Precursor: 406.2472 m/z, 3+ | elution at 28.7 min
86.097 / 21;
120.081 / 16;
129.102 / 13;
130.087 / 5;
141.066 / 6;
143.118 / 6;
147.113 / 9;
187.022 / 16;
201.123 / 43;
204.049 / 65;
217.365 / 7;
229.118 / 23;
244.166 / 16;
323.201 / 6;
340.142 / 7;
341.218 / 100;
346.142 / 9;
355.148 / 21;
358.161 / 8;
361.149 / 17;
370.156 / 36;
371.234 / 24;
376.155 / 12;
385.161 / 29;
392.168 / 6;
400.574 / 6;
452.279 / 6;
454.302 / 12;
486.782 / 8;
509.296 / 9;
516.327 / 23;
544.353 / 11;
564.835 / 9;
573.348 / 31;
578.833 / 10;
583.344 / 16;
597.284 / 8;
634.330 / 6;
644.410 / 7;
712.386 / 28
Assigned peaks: 86.097 -> imm. L/I | 120.081 -> imm. F | 129.102 -> y1-H2O+ | 130.087 -> y1-NH3+ | 147.113 -> y1+ | 201.123 -> y2-NH3+ | 400.574 -> precursor-NH3+++ | 516.327 -> y9++ | 544.353 -> y5+ | 564.835 -> y10-NH3++ | 573.348 -> y10++ | 712.386 -> b7-H2O+
Rank 1: ANARLFGIRAK
Assignment confidence: 0.90
Chemical formula: C54H93N19O13; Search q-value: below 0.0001; Source protein: Large ribosomal subunit protein eL13 (Rpl13, P47963); Species: Mus musculus
Probably co-isolated: VEELPPK, 2+, precursor 406.23. Ions: 229.118 -> b2+ | 244.166 -> y2+ | 341.218 -> y3+ | 358.161 -> b3+ | 454.302 -> y4+ | 583.344 -> y5+

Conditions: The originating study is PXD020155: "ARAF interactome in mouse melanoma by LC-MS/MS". Species sampled: Mus musculus. Conditions of this sample: strain: NRAS-mutated mouse melanoma cells; material: cultured melanoma cells; medium: HAM F-12 with 10% fetal bovine serum; extract: anti-ARAF immunoprecipitation, on-bead tryptic digest. Cleavage enzyme: trypsin. Acquisition details: instrument Q Exactive HF-X, fragmentation HCD.